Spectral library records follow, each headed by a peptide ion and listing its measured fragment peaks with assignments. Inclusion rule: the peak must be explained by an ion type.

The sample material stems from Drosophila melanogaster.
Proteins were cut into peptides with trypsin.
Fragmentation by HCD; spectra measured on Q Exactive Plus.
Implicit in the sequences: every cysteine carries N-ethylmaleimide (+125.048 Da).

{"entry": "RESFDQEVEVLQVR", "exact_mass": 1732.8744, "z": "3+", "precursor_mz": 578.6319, "mass": [120.0812, 175.1192, 201.1234, 229.1188, 242.1507, 258.1089, 274.1877, 373.1840, 402.2463, 446.6936, 515.3306, 520.2517, 614.3992, 635.2793, 725.4323, 743.4415, 763.3375, 842.5107, 864.3838, 875.3568, 892.3802, 971.5562, 1120.4915], "relInt": [43, 32, 13, 16, 8, 7, 15, 6, 30, 16, 56, 17, 52, 49, 9, 100, 38, 34, 10, 7, 83, 8, 15], "assignment": ["immonium F", "y1", "EV-CO internal", "EV internal", "LQ internal", "QE internal", "y2", "b3", "y3", "b7++", "y4", "b4", "y5", "b5", "y6-H2O", "y6", "b6", "y7", "a7", "b7-NH3", "b7", "y8", "b9"]}
Certainty: 0.99

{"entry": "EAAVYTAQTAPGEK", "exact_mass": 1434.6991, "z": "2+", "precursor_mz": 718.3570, "mass": [101.0714, 129.1025, 130.0865, 136.0759, 147.1129, 173.0922, 183.0764, 201.0871, 226.1187, 254.1138, 258.1451, 265.1183, 272.1241, 343.1977, 353.1819, 371.1920, 430.2300, 501.2673, 602.3151, 617.2970, 713.3469, 730.3735, 801.4106, 902.4580, 1047.5109, 1065.5211, 1164.5894, 1235.6281], "relInt": [6, 38, 12, 11, 24, 13, 7, 31, 18, 19, 19, 5, 80, 18, 20, 22, 84, 16, 19, 6, 7, 19, 39, 68, 8, 100, 20, 8], "assignment": ["immonium Q", "y1-H2O", "y1-NH3", "immonium Y", "y1", "a2", "b2-H2O", "b2", "APG internal", "b3-H2O", "y2-H2O", "YT internal", "b3", "a4", "b4-H2O", "b4", "y4", "y5", "y6", "b6-H2O", "y7-NH3", "y7", "y8", "y9", "y10-H2O", "y10", "y11", "y12"]}
Certainty: 0.99

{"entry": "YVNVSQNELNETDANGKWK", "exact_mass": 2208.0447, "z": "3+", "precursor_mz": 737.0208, "mass": [186.1239, 214.1189, 216.0981, 228.1346, 235.1443, 244.0928, 263.1392, 301.1141, 333.1929, 372.1519, 377.1825, 448.2556, 459.1841, 476.2508, 632.3516, 703.3893, 759.8625, 760.3695, 814.8890, 815.3811, 818.4149, 858.4035, 858.8995, 867.4076, 916.9429, 919.4634, 973.9644, 1048.5011, 1162.5509, 1275.6329, 1518.7168], "relInt": [23, 17, 9, 6, 100, 22, 37, 5, 13, 8, 34, 8, 6, 5, 5, 14, 7, 7, 7, 9, 9, 7, 10, 71, 21, 14, 69, 13, 22, 16, 11], "assignment": ["GK internal", "VN internal", "SQ internal", "LN internal", "a2", "NE internal", "b2", "DAN internal", "y2", "QNE internal", "b3", "a4", "SQNE internal", "b4", "y5", "y6", "y13++", "y13++ isotope", "y14-H2O++", "y14-NH3++", "y7", "y15-H2O++", "y15-NH3++", "y15++", "y16++", "y8", "y17++", "y9", "y10", "y11", "y13"]}
Certainty: 0.99

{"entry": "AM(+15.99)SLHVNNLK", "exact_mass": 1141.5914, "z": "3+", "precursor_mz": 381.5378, "mass": [84.0814, 86.0971, 101.1079, 110.0718, 129.1025, 130.0865, 147.1130, 155.0815, 219.0800, 328.1620, 338.1825, 360.2048, 362.7085, 419.2504, 453.7616, 462.7665, 488.2836, 504.2858, 536.2878, 587.3511, 724.4144], "relInt": [20, 47, 3, 6, 35, 21, 100, 2, 2, 1, 1, 6, 7, 2, 2, 6, 3, 3, 3, 5, 4], "assignment": ["immonium K-NH3", "immonium L/I", "immonium K", "immonium H", "y1-H2O", "y1-NH3", "y1", "b2-CH4SO", "b2", "b6++", "SLH internal", "parent-CH4SO+++", "y6++", "y7++", "y8-H2O++", "y8++", "y4", "y9-CH4SO++", "y9++", "y5", "y6"]}
Certainty: 0.99

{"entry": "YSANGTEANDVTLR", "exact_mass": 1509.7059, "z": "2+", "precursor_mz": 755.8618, "mass": [131.0816, 136.0758, 158.0925, 159.0766, 175.1191, 186.0873, 223.1078, 233.0922, 243.1086, 251.1027, 255.1089, 273.1190, 288.2031, 304.1295, 389.2505, 408.1869, 419.1573, 436.1832, 476.1786, 488.3197, 529.2682, 576.2419, 586.2894, 595.2955, 603.3465, 621.8088, 630.8139, 665.8198, 717.3888, 746.8600, 788.4266, 899.4637, 917.4684, 1018.5165, 1057.5267, 1075.5386, 1172.5583, 1189.5826, 1243.5923, 1260.6179, 1347.6511], "relInt": [8, 91, 7, 11, 39, 11, 47, 67, 7, 50, 7, 14, 13, 48, 47, 6, 12, 16, 11, 32, 7, 8, 11, 7, 24, 12, 8, 9, 51, 45, 99, 15, 100, 46, 9, 83, 12, 61, 11, 28, 12], "assignment": ["SA-CO internal", "immonium Y", "y1-NH3", "SA internal", "y1", "AN internal", "a2", "b2-H2O", "ANG internal", "b2", "SAN-H2O internal", "SAN internal", "y2", "b3-H2O", "y3", "a4", "b4-NH3", "b4", "b5-NH3", "y4", "y10-H2O++", "b6-H2O", "y11-H2O++", "y11++", "y5", "y12-H2O++", "y12++", "y13-NH3++", "y6", "parent-H2O++", "y7", "y8-H2O", "y8", "y9", "y10-H2O", "y10", "y11-NH3", "y11", "y12-NH3", "y12", "y13"]}
Certainty: 0.99